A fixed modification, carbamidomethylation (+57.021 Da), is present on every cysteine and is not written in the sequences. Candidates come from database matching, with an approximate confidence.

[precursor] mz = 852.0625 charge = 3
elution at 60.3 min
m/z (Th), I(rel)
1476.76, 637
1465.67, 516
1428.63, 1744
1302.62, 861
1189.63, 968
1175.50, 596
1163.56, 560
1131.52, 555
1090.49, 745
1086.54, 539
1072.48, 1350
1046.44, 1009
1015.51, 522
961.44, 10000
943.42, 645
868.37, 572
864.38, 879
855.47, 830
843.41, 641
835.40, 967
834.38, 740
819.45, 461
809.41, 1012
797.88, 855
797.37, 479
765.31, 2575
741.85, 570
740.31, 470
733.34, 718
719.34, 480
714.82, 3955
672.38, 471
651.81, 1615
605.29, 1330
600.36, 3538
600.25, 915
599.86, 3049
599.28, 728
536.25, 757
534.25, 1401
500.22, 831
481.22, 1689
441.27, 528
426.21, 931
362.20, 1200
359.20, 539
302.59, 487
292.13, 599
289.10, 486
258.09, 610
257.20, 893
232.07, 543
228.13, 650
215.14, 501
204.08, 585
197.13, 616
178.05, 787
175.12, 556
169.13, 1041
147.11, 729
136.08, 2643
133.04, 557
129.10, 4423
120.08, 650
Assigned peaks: y1+ +K 147.11, y4+ +GTG 362.20, y6+ +GD 534.25, y7+ +A 605.29, y8+ +C 765.31, y9+ +V 864.38, y10+ +P 961.44, y10++ 481.22, b2+ +KK 257.20, b2++ 129.10, b7+ 855.47, b8+ +C 1015.51, b9+ +A 1086.54, b11+ +TD 1302.62, b11++ 651.81, b12+ +Y 1465.67, b12++ 733.34, b13++ +Q 797.37, y10-H2O+ 943.42, y11-NH3+ 1072.48, y11-H2O++ 536.25, internal-PV-CO 169.13, internal-PV 197.13, internal-CA 232.07, internal-PC 258.09, internal-CAG 289.10, internal-YQ 292.13, internal-PCLE 500.22, internal-PCLEV 599.28, immonium C(cam) 133.04, immonium Y 136.08
Leading candidate: KKPCLEVCATDYQPVCAGDGTGK
Posterior probability: 99%
PTMs: only the fixed ones; Molecular formula: C106H172N30O37S3; Calculated monoisotopic mass: 2553.1662 Da; Precursor error: -0.2 ppm; Explained intensity: 57%; Protein: Uncharacterized protein (GEV33_011538, A0A8J6L9Q9); Organism: Tenebrio molitor; Observed mass: 2553.166 Da

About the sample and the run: The biological source of the sample is Tenebrio molitor. Sample details: material: ovary; time: 1 days post-eclosion. The peptides come from proteins digested with trypsin. Fragmentation: HCD; instrument: Q Exactive HF.